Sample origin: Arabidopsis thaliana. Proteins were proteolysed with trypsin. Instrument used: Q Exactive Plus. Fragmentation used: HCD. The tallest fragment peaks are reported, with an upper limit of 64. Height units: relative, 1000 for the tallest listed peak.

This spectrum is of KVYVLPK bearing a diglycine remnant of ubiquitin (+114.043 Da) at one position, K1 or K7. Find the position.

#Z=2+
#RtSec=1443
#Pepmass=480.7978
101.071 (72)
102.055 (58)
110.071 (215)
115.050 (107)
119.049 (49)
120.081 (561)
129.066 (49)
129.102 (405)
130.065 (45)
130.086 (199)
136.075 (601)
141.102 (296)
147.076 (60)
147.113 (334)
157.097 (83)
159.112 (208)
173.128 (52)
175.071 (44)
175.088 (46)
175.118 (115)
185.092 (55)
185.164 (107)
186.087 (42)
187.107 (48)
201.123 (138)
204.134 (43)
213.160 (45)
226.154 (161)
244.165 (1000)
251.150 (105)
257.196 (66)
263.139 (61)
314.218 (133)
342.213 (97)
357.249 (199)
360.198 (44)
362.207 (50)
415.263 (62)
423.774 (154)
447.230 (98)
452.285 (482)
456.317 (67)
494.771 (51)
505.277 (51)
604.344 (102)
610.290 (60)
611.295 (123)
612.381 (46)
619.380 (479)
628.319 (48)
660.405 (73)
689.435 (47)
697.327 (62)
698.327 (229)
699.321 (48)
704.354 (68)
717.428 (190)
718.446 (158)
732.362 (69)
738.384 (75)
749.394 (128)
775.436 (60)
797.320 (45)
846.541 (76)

Judged by y1 at 147.113, y2 at 244.165 and y5 at 619.380, the fit is to K1 and not to K7. The modification sits at K1, so the peptide is K(+114.04)VYVLPK.

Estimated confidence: confident, 99%
Peaks accounted for: 129.102 [y1-H2O], 130.086 [y1-NH3], 136.075 [immonium Y], 147.113 [y1], 226.154 [y2-H2O], 244.165 [y2], 314.218 [a2], 342.213 [b2], 357.249 [y3], 362.207 [internal-VYV], 456.317 [y4], 505.277 [b3], 604.344 [b4], 619.380 [y5], 689.435 [a5], 717.428 [b5], 718.446 [y6]